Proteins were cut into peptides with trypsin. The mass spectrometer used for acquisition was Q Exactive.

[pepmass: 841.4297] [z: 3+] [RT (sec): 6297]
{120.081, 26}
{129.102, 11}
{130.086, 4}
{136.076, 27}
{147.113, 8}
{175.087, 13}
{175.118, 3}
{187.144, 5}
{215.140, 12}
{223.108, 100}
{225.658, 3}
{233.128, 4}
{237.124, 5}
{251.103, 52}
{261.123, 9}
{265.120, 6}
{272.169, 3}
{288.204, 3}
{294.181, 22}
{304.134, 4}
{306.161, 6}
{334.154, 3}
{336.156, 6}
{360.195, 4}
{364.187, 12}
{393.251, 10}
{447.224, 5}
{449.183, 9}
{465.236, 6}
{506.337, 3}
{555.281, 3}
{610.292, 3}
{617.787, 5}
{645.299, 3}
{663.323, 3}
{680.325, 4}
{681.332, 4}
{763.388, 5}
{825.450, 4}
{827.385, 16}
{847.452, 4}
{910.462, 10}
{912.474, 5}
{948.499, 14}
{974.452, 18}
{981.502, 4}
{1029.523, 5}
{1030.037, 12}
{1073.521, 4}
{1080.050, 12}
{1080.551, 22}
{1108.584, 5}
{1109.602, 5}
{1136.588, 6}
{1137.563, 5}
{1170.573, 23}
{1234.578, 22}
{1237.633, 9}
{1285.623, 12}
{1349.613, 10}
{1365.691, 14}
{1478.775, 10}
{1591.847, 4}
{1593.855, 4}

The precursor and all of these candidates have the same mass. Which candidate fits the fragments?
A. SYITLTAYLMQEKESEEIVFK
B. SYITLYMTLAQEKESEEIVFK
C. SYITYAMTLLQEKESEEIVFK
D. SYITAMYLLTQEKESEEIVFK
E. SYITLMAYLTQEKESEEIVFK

Option C.

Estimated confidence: secure, 99%
Fragment matches: 223.11 a2, 251.10 b2, 136.08 imm Y, 120.08 imm F, 294.18 y2, 1080.55 y18++ isotope, 1365.69 y11, 215.14 int. IT, 1080.05 y18++, 364.19 b3, 129.10 y1-H2O, 1478.78 y12, 393.25 y3, 1237.63 y10, 147.11 y1, 1136.59 y19++, 336.16 int. TYA, 465.24 b4, 265.12 int. TY, 1029.52 y17++, 1108.58 y9, 912.47 y15++, 187.14 int. IT-CO, 237.12 int. TY-CO, 447.22 b4-H2O, 763.39 b13-NH3++, 130.09 y1-NH3, 304.13 int. AMT, 1591.85 y13, 681.33 b6-H2O, 610.29 b5-H2O, 506.34 y4